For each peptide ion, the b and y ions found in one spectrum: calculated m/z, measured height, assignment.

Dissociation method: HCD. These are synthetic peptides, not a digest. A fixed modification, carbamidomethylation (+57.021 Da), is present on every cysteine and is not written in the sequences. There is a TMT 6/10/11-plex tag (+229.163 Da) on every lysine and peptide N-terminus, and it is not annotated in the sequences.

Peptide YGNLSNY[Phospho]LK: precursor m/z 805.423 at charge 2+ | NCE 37
376.276(100.0)(y1) 393.234(58.0)(b1) 450.255(29.0)(b2) 489.360(28.0)(y2) 564.298(66.0)(b3) 677.382(30.0)(b4) 732.389(12.0)(y3) 764.414(18.0)(b5) 846.432(14.0)(y4) 878.457(22.0)(b6)
933.464(23.0)(y5) 1046.548(8.0)(y6) 1121.487(10.0)(b7) 1160.591(4.0)(y7) 1217.613(12.0)(y8) 1234.571(7.0)(b8)

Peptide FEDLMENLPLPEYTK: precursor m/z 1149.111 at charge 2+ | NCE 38
376.276(29.0)(y1) 377.239(13.0)(b1) 477.323(24.0)(y2) 506.281(17.0)(b2) 621.308(100.0)(b3) 640.387(28.0)(y3) 734.392(42.0)(b4) 769.429(3.0)(y4) 865.433(32.0)(b5) 866.482(88.0)(y5)
979.566(8.0)(y6) 994.475(33.0)(b6) 1076.619(48.0)(y7) 1108.518(54.0)(b7) 1189.703(7.0)(y8) 1221.602(27.0)(b8) 1303.746(3.0)(y9) 1318.655(3.0)(b9) 1431.739(7.0)(b10) 1432.788(3.0)(y10)
1563.829(2.0)(y11)

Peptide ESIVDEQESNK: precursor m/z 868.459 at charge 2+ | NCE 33
359.213(97.0)(b1) 376.276(62.0)(y1) 446.245(80.0)(b2) 490.319(30.0)(y2) 559.329(82.0)(b3) 577.351(66.0)(y3) 658.397(44.0)(b4) 706.393(24.0)(y4) 773.424(100.0)(b5) 834.452(26.0)(y5)
902.467(22.0)(b6) 963.494(51.0)(y6) 1030.525(13.0)(b7) 1078.521(30.0)(y7) 1159.568(15.0)(b8) 1177.590(24.0)(y8) 1246.600(4.0)(b9) 1290.674(5.0)(y9) 1360.643(5.0)(b10) 1377.706(12.0)(y10)

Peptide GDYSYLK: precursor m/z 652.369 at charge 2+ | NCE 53
287.192(17.0)(b1) 376.276(20.0)(y1) 402.219(100.0)(b2) 489.360(7.0)(y2) 565.282(18.0)(b3) 652.314(18.0)(b4) 652.423(2.0)(y3) 739.455(1.0)(y4) 815.377(3.0)(b5)

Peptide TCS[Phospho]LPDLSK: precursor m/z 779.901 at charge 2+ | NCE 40
331.218(69.0)(b1) 376.276(74.0)(y1) 463.308(49.0)(y2) 491.249(39.0)(b2) 576.392(100.0)(y3) 788.472(99.0)(y5) 901.556(15.0)(y6) 983.411(2.0)(b6)

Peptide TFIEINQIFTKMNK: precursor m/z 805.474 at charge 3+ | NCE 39
331.218(48.0)(b1) 376.276(41.0)(y1) 478.286(59.0)(b2) 489.812(10.0)(y4 2+) 490.319(35.0)(y2) 540.336(22.0)(y5 2+) 591.370(40.0)(b3) 613.870(31.0)(y6 2+) 621.359(38.0)(y3) 670.412(13.0)(y7 2+)
720.413(100.0)(b4) 734.442(11.0)(y8 2+) 791.463(29.0)(y9 2+) 833.497(41.0)(b5) 848.005(18.0)(y10 2+) 897.532(18.0)(b11 2+) 912.526(19.0)(y11 2+) 947.540(27.0)(b6) 963.052(6.0)(b12 2+) 969.068(12.0)(y12 2+)
978.617(13.0)(y4) 1020.074(7.0)(b13 2+) 1042.603(16.0)(y13 2+) 1075.599(26.0)(b7) 1079.665(18.0)(y5) 1188.683(10.0)(b8) 1226.733(27.0)(y6) 1335.751(4.0)(b9) 1339.817(7.0)(y7) 1436.799(4.0)(b10)

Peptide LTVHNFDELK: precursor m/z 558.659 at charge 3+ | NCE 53
340.718(5.0)(b4 2+) 343.254(50.0)(b1) 376.276(26.0)(y1) 397.740(3.0)(b5 2+) 444.302(100.0)(b2) 489.360(10.0)(y2) 543.370(46.0)(b3) 618.402(5.0)(y3) 680.429(2.0)(b4) 733.429(3.0)(y4)